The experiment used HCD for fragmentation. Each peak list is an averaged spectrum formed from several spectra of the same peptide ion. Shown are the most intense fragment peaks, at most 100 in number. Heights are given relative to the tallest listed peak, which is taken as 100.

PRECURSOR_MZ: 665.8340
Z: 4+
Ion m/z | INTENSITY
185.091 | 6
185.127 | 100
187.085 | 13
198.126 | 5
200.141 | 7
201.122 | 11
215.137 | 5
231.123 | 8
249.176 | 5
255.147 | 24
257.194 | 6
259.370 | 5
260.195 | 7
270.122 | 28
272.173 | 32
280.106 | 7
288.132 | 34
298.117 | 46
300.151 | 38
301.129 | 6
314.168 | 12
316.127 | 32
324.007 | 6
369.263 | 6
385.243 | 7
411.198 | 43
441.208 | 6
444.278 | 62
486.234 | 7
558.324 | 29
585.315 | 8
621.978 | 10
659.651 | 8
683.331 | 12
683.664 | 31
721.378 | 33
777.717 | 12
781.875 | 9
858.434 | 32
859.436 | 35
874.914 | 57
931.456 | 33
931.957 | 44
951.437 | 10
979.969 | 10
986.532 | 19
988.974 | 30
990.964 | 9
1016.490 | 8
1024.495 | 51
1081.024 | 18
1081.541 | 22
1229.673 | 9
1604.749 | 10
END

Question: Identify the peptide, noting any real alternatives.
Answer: ALEWLADIWW(ox)DDK(ox)KHYNPSLK
Match confidence: 90%
Not ruled out: ALEWLADIW(ox)WDDK(ox)KHYNPSLK, probability 10%
Too few site-determining ions to place the modification firmly.

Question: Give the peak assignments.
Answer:
  185.091 int PS
  185.127 b2
  201.122 int SL
  260.195 y2
  288.132 int EW-CO
  298.117 int EW-H2O
  300.151 int LAD
  301.129 int HY
  314.168 b3
  316.127 int EW
  444.278 y4
  486.234 int WLAD
  558.324 y5
  659.651 y15+++
  683.331 y16+++
  721.378 y6
  781.875 y12++
  858.434 y7
  859.436 y7 isotope
  874.914 y13++
  931.456 y14++
  931.957 y14++ isotope
  979.969 y15-H2O++
  986.532 y8
  988.974 y15++
  1024.495 y16++
  1081.024 y17++
  1081.541 y17++ isotope

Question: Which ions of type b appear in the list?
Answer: b2 and b3.

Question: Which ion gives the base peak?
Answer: Identity of m/z 185.127: b2 - the first 2 residues (AL), charge 1+.

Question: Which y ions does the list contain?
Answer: y2, y4, y5, y6, y7, y8, y12, y13, y14, y15, y16 and y17.